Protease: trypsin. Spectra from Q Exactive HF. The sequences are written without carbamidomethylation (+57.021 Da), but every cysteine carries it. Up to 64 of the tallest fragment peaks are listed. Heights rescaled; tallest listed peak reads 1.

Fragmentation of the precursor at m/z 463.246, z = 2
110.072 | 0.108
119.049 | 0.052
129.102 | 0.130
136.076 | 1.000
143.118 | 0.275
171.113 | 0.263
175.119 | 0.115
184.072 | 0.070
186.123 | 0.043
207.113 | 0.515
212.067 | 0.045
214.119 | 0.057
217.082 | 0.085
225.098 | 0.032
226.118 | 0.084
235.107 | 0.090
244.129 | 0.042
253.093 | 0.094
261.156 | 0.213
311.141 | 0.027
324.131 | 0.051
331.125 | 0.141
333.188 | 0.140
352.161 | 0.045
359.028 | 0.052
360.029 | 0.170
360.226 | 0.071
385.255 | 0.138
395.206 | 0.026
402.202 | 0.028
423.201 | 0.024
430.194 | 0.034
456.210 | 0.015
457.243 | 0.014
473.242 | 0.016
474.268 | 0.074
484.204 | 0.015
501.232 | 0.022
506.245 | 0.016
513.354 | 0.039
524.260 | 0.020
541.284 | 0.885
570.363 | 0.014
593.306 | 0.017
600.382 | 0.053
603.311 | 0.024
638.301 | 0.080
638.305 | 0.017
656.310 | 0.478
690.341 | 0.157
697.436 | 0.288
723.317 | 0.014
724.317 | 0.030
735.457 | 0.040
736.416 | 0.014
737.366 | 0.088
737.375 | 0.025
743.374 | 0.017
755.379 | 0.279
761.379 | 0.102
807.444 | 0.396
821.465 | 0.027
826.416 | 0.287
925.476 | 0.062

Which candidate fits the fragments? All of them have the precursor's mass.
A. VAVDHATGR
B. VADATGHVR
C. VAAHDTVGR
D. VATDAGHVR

It is A, VAVDHATGR. Matching b and y ions: 8 for A, 4 for B, 4 for C and 4 for D.

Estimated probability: 99%
Ions assigned: y1 = 175.119, y3 = 333.188, y5 = 541.284, y6 = 656.310, y7 = 755.379, y8 = 826.416, b2 = 171.113, b6 = 593.306, y5-NH3 = 524.260, y6-H2O = 638.301, y7-H2O = 737.366, a2 = 143.118, internal-DHA = 324.131, internal-VDH = 352.161, internal-AVDH = 423.201, H immonium = 110.072